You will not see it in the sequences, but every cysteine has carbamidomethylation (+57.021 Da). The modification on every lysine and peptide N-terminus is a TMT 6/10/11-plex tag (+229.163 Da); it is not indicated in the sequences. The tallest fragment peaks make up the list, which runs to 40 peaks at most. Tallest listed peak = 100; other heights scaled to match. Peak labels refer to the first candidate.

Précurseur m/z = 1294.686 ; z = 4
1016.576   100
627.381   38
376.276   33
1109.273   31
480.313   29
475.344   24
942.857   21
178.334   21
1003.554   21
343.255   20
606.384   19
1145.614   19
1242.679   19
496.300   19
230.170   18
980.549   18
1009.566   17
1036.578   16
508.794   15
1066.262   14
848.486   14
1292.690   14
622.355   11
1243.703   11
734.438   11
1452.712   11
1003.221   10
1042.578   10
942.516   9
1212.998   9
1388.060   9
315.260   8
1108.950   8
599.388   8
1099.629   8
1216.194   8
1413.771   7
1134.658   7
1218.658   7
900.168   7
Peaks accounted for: whole tag (230.170), a1 (315.260), b1 (343.255), y1 (376.276), y2 (475.344), b2 (480.313), b7-H2O 2+ (496.300), y7 2+ (508.794), a3 (599.388), y3 (606.384), b9 2+ (622.355), b3 (627.381), y4 (734.438), y5 (848.486), b21 3+ (942.516), b21 3+ 13C (942.857), y7 (1016.576), b17 2+ (1134.658), y8 (1145.614), b18 2+ (1216.194), b9 (1243.703), y9 (1292.690), y10 (1452.712)
Sequence: IHFPLATYAPVISAEKAYHEQLSVAEITNACFEPANQMVK (prob. 90%)
PTMs: only the fixed ones
Formula: C227[13C]12H371N54[15N]3O66S2
Matched intensity: 67%
Bonds covered: 16 of 39
Measured neutral mass: 5174.715 Da

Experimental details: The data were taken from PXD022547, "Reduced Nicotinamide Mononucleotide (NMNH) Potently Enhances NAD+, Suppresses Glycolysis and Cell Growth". The sample was sourced from Homo sapiens. Experimental condition: material: cultured cells. The digestion used trypsin. These are HCD spectra acquired on Orbitrap Fusion Lumos.